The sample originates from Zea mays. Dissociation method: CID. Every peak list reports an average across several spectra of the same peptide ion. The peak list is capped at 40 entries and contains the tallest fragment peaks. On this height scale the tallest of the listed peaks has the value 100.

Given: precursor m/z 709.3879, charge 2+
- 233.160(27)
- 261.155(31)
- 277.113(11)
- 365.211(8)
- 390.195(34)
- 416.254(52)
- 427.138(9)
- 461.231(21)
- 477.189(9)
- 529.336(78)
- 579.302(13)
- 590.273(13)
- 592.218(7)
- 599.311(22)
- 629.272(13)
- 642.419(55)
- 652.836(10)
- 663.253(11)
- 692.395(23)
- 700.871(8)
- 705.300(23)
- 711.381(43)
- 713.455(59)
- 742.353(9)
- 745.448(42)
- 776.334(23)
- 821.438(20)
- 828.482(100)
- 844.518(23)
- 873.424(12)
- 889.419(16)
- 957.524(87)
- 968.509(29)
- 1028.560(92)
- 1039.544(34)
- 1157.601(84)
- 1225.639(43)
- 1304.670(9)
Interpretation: LFEAEDAILGALR
P(correct): 0.99
Elemental formula: C64H104N16O20 | Cleavages seen: 9 of 12 | Order taken from the database: G10-R13
Fragment matches:
- 233.160(27) (a2)
- 261.155(31) (b2)
- 277.113(11) (internal-FE)
- 365.211(8) (none)
- 390.195(34) (b3)
- 416.254(52) (y4)
- 427.138(9) (none)
- 461.231(21) (b4)
- 477.189(9) (internal-FEAE)
- 529.336(78) (y5)
- 579.302(13) (y11++)
- 590.273(13) (b5)
- 592.218(7) (none)
- 599.311(22) (none)
- 629.272(13) (none)
- 642.419(55) (y6)
- 652.836(10) (y12++)
- 663.253(11) (none)
- 692.395(23) (none)
- 700.871(8) (precursor-NH3++)
- 705.300(23) (b6)
- 711.381(43) (none)
- 713.455(59) (y7)
- 742.353(9) (none)
- 745.448(42) (none)
- 776.334(23) (b7)
- 821.438(20) (none)
- 828.482(100) (y8)
- 844.518(23) (none)
- 873.424(12) (none)
- 889.419(16) (b8)
- 957.524(87) (y9)
- 968.509(29) (none)
- 1028.560(92) (y10)
- 1039.544(34) (none)
- 1157.601(84) (y11)
- 1225.639(43) (b12-H2O)
- 1304.670(9) (y12)